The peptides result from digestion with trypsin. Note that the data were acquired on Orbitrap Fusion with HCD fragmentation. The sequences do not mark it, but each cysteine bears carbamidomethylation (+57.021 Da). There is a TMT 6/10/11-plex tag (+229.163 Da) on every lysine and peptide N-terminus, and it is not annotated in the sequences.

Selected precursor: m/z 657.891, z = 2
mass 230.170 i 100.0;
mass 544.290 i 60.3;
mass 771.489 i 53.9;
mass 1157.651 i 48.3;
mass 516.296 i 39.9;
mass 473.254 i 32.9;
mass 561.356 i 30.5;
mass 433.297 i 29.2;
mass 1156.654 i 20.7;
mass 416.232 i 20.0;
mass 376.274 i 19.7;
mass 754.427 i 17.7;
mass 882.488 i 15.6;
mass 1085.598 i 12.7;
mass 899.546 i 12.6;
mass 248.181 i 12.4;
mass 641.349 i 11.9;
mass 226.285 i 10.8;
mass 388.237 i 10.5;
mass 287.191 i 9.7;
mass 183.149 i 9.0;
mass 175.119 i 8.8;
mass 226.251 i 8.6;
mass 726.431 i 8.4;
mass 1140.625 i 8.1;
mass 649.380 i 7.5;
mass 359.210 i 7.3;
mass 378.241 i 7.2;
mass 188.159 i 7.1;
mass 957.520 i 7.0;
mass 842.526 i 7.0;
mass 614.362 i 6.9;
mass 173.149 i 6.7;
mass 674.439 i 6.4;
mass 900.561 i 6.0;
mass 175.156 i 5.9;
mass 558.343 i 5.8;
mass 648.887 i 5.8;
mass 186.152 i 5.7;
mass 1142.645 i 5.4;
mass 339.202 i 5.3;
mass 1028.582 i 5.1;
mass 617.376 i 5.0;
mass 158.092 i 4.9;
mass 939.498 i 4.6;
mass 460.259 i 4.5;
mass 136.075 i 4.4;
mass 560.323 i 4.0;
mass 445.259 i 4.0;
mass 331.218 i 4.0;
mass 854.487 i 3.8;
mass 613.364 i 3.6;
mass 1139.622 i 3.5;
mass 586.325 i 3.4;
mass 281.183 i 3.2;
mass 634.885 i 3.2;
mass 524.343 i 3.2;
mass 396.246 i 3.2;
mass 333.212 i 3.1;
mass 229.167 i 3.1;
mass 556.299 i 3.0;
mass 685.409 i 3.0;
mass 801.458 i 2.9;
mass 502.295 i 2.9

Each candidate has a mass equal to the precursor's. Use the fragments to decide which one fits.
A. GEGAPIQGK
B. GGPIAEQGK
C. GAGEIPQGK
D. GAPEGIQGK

Option A. Ion matches (b and y): 16 for A, 8 for B, 10 for C and 10 for D.

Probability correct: 99%
Peak labels: tag ion 230.170, b4 544.290, y5 771.489, a4 516.296, b3 473.254, y3 561.356, y2 433.297, b2 416.232, y1 376.274, b6 754.427, b7 882.488, y7 899.546, b5 641.349, a2 388.237, b1 287.191, a6 726.431, p-NH3++ 649.380, y6 842.526, y4 674.439, p-H2O++ 648.887, int PIQ 339.202, y8 1028.582, b8 939.498, a3 445.259, a7 854.487